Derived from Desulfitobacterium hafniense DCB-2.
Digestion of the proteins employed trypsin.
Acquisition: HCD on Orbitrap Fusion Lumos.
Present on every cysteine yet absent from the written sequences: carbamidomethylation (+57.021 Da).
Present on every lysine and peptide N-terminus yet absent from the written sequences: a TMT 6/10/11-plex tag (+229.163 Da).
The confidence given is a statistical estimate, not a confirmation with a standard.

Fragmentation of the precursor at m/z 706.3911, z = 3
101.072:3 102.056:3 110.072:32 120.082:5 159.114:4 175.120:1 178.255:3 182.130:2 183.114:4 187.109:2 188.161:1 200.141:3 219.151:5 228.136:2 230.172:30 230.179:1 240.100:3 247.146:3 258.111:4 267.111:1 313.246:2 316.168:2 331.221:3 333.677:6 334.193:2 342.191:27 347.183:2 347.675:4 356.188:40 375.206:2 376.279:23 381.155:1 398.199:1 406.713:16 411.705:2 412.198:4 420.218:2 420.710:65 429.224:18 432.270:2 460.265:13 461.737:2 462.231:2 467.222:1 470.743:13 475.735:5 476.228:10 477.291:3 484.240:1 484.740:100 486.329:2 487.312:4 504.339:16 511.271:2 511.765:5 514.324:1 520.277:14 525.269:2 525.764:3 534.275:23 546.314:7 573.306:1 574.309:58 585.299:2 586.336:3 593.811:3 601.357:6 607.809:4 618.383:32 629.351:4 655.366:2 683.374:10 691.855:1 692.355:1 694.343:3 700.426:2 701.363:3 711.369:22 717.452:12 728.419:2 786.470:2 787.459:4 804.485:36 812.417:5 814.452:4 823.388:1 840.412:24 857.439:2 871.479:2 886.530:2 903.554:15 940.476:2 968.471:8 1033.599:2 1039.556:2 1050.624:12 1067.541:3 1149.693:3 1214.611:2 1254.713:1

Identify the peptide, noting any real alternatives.
TENHEQVFVSVNQK (very strong)

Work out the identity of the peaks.
376.28	y1
504.34	y2
618.38	y3
717.45	y4
804.49	y5
903.55	y6
1050.62	y7
1149.69	y8
331.22	b1
460.27	b2
574.31	b3
711.37	b4
356.19	b4²⁺
840.41	b5
420.71	b5²⁺
968.47	b6
484.74	b6²⁺
1067.54	b7
534.28	b7²⁺
1214.61	b8
607.81	b8²⁺
486.33	y2-H2O
487.31	y2-NH3
601.36	y3-NH3
700.43	y4-NH3
786.47	y5-H2O
787.46	y5-NH3
886.53	y6-NH3
1033.60	y7-NH3
694.34	b4-NH3
347.18	b4-H2O²⁺
347.68	b4-NH3²⁺
823.39	b5-NH3
411.71	b5-H2O²⁺
412.20	b5-NH3²⁺
475.74	b6-H2O²⁺
476.23	b6-NH3²⁺
525.27	b7-H2O²⁺
525.76	b7-NH3²⁺
691.86	b10-H2O²⁺
432.27	a2
546.31	a3
683.37	a4
812.42	a5
940.48	a6
159.11	internal VS-CO
187.11	internal VS
200.14	internal QV-CO
219.15	internal VF-CO
228.14	internal QV
240.10	internal EQ-H2O
247.15	internal VF
258.11	internal EQ
267.11	internal HE
375.21	internal QVF
381.16	internal ENH
101.07	Q immonium
102.06	E immonium
110.07	H immonium
120.08	F immonium
230.17	intact tag
692.36	b10-H2O²⁺ 13C

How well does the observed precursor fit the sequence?
Expected m/z 706.3846; deviation +9.3 ppm.